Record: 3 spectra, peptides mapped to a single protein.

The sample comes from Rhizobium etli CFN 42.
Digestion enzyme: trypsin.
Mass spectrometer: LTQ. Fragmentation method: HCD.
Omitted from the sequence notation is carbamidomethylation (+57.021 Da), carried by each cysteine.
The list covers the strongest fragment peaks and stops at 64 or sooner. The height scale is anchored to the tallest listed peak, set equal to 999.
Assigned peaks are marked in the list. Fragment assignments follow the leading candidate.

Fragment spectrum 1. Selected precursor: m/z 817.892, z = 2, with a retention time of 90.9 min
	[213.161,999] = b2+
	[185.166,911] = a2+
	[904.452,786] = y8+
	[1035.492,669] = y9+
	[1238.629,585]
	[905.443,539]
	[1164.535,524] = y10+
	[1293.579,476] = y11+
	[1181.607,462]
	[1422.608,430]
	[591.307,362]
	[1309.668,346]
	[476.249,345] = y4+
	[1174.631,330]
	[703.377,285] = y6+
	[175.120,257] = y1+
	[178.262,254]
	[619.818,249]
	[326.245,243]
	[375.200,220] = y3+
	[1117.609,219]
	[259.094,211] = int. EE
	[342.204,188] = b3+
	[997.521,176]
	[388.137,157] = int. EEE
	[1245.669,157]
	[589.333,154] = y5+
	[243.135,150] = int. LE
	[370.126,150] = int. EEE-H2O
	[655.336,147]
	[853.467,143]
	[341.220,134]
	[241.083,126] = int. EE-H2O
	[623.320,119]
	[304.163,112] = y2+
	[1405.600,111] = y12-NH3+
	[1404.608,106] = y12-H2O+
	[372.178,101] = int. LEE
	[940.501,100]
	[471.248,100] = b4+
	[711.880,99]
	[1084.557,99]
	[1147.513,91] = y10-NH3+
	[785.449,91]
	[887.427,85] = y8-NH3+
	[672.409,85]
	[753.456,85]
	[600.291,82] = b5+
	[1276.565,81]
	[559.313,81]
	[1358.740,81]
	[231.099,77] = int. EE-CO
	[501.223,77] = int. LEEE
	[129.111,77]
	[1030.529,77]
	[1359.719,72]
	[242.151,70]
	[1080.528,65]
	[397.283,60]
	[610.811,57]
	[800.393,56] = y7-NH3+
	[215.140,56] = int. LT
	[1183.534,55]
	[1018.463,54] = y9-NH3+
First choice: VLEEEMSNNLTAER
Assignment confidence: 99%

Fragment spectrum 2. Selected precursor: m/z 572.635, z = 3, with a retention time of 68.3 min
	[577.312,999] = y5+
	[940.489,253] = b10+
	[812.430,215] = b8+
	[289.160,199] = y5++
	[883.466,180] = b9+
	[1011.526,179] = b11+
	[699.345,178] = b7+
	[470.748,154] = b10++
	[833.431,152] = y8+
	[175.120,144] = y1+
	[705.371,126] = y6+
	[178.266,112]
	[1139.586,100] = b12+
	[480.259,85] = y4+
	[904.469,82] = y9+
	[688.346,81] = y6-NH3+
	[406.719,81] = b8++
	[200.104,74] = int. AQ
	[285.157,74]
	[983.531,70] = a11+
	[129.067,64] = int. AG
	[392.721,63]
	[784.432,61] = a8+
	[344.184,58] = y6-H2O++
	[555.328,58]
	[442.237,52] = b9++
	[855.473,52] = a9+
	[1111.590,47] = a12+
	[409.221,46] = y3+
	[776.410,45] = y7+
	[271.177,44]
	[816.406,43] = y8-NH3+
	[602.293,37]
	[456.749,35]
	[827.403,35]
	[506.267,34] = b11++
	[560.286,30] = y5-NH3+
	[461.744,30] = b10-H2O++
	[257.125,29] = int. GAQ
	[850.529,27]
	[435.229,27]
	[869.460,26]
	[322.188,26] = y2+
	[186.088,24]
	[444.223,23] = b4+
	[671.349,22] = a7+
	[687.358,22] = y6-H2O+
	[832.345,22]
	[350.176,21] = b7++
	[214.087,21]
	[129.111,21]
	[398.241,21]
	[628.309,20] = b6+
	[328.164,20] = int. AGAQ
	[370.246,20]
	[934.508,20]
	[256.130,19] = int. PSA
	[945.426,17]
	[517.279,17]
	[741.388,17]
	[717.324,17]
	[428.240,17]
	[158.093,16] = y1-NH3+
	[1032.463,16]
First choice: ASERPSALAGAQPASFR
Assignment confidence: 99%

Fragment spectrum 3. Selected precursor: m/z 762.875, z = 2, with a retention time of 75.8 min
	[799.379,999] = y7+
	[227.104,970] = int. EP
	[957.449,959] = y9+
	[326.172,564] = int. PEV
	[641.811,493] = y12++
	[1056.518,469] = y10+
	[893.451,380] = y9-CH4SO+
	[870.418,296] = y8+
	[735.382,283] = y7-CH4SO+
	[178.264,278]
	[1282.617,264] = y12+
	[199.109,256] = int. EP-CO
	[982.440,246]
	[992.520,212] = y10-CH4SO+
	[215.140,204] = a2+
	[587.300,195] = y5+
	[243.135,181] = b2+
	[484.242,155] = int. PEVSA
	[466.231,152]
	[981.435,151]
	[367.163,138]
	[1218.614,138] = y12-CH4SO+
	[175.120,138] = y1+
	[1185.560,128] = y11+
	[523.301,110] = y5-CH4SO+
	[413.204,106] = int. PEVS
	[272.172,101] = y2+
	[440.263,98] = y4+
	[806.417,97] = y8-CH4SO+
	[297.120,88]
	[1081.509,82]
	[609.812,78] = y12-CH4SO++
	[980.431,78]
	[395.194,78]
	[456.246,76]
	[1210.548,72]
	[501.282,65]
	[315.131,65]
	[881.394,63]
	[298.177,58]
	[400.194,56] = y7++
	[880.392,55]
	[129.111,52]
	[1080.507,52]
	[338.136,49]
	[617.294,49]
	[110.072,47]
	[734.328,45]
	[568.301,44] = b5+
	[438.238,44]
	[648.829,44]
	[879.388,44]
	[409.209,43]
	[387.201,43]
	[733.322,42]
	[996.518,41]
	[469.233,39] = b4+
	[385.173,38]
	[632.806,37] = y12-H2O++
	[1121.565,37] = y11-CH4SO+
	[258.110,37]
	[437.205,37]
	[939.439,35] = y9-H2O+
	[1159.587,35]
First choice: IEPEVSAPDM[Oxidation]PAPR
Assignment confidence: 99%

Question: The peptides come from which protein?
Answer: Hypothetical conserved protein (RHE_CH02327, Q2K7S9).

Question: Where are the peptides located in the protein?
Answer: ASERPSALAGAQPASFR (198-214), IEPEVSAPDMPAPR (236-249), VLEEEMSNNLTAER (274-287).

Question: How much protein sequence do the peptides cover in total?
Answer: Out of 341 residues, 45; that is 13%.